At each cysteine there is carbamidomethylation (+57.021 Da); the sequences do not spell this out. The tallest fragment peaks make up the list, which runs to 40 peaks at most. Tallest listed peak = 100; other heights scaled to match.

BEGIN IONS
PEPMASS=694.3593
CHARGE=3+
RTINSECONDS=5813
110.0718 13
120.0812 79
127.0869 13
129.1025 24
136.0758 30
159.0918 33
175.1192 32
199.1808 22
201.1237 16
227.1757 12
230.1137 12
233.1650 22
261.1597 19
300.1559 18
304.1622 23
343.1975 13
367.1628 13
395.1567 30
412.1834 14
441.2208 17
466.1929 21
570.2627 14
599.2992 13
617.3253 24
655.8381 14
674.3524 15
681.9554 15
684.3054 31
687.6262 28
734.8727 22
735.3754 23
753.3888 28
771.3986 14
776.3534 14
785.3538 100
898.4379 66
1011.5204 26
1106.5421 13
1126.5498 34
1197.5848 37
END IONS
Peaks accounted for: 175.1192 = y(1) +R | 304.1622 = y(2) +E | 441.2208 = y(3) +H | 570.2627 = y(4) +E | 684.3054 = y(5) +N | 785.3538 = y(6) +T | 898.4379 = y(7) +L | 1011.5204 = y(8) +L | 1126.5498 = y(9) +D | 1197.5848 = y(10) +A | 599.2992 = y(10)++ | 655.8381 = y(11)++ +I | 734.8727 = y(13)++ +SA | 771.3986 = b(7) | 412.1834 = b(3)-NH3 | 753.3888 = b(7)-H2O | 199.1808 = internal-LL-CO | 201.1237 = internal-LS | 227.1757 = internal-LL | 300.1559 = internal-IAD | 343.1975 = internal-ALSA | 110.0718 = Imm-H | 735.3754 = y(13)++ isotope
Peptide candidates: {"(carb)-QEKALSAIADLLTNEHER": 0.99}
Error: +0.6 ppm; Explained intensity: 60%; Source protein: Catenin delta-1 (CTNND1, O60716); Position in protein: 708-725; Organism: Homo sapiens; Residues the ladder does not order: Q1-L5, S6-A7

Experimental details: Organism(s): Homo sapiens. The sample: material: bladder tissue; method: LC-MS/MS, Q Exactive HF. The proteins were cleaved with trypsin. Fragmented by HCD.